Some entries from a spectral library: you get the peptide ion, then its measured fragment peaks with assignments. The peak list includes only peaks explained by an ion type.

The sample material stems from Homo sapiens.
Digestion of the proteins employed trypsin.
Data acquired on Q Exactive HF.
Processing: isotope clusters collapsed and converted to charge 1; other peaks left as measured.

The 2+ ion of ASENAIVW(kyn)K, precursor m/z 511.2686
147.113 ... 100 y1
159.076 ... 56 b2
320.163 ... 45 y2-17
337.188 ... 56 y2
436.250 ... 78 y3
734.418 ... 45 y6
How sure: 0.90